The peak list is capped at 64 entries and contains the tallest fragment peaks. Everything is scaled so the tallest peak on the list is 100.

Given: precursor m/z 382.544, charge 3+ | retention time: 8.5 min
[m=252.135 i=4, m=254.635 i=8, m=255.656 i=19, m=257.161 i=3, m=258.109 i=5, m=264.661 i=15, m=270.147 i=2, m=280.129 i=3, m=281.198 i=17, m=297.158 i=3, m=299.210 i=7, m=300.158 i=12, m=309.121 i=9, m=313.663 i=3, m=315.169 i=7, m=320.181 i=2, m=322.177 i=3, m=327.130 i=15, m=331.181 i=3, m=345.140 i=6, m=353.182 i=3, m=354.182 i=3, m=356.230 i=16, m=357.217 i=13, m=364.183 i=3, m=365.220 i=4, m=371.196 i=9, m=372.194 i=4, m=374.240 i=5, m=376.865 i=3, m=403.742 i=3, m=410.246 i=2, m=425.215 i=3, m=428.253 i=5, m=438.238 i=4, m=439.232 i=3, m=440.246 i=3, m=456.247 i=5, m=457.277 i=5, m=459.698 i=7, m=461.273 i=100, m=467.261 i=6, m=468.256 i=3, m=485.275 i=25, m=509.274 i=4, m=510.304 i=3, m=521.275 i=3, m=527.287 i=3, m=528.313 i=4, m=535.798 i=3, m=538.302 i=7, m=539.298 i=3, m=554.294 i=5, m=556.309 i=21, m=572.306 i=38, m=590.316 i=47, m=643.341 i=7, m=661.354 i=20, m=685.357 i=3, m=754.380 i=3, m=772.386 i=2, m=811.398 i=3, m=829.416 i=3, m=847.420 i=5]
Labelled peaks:
374.240 y3
461.273 y4
590.316 y5
661.354 y6
331.181 y6++
847.420 y8
299.210 b3
356.230 b4
485.275 b5
556.309 b6
685.357 b7
772.386 b8
357.217 y3-NH3
572.306 y5-H2O
643.341 y6-H2O
322.177 y6-H2O++
829.416 y8-H2O
535.798 y10-H2O++
281.198 b3-H2O
467.261 b5-H2O
538.302 b6-H2O
270.147 b6-NH3++
754.380 b8-H2O
457.277 a5
528.313 a6
376.865 p-NH3+++
258.109 internal GEA
297.158 internal SQV-H2O
300.158 internal LGE
315.169 internal SQV
327.130 internal ESQ-H2O
345.140 internal ESQ
371.196 internal LGEA
428.253 internal KLGE
Possible peptides:
#1 GKLGEAESQVK, probability 99%
PTMs: none; Intensity explained: 76%; Bonds covered: 6 of 10; Protein: Uncharacterized protein (MXAN_5727, Q1D0F8); Location: 148-158; Organism: Myxococcus xanthus; Stretches of unproven order: G1-L3, Q9-K11

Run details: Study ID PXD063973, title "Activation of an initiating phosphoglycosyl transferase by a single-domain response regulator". The specimen is from Myxococcus xanthus DK 1622. The sample: strain: DK1622 background; material: cells. Digestion: trypsin. Setup: Orbitrap Exploris 480, HCD.